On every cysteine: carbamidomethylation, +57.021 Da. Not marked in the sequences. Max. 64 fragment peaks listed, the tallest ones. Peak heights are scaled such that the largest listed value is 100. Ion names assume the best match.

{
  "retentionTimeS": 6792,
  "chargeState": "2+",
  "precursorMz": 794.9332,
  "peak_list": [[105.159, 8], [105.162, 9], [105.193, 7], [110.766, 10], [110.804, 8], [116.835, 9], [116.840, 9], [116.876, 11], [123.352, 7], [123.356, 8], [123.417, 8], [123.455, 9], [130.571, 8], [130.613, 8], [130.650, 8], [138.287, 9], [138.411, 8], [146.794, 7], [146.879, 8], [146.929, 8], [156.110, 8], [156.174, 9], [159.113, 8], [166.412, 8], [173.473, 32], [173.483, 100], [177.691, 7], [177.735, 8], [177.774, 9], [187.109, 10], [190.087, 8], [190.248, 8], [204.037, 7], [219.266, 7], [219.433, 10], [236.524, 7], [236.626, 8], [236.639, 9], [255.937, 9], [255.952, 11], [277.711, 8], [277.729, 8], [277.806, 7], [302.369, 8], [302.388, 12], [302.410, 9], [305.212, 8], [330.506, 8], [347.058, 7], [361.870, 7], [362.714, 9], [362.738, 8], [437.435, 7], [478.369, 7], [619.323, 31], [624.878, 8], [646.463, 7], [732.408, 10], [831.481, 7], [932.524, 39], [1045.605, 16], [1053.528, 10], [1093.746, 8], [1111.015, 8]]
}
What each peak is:
619.32 y5+
732.41 y6+
831.48 y7+
932.52 y8+
1045.61 y9+
187.11 b2+
159.11 a2+
Peptide call: SVEDLLTVIPEAFR, probability 0.90
Mods: none | Elemental formula: C72H117N17O23 | Intensity explained: 17% | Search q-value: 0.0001 | Neutral mass: 1587.852 Da

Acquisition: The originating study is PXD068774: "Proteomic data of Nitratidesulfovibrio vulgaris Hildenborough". The specimen is from Nitratidesulfovibrio vulgaris str. Hildenborough. Sample details: strain: Hildenborough DSM 644; material: whole cell pellet; treatment: no sulfamethoxazole; dose: 0 µM; medium: hydrogen, acetate, sulfate; time: day 31, late stationary phase; extract: tryptic digest of crude extract. Enzymatic digestion was performed using trypsin. For these measurements the instrument was Orbitrap Fusion and fragmentation was done by HCD.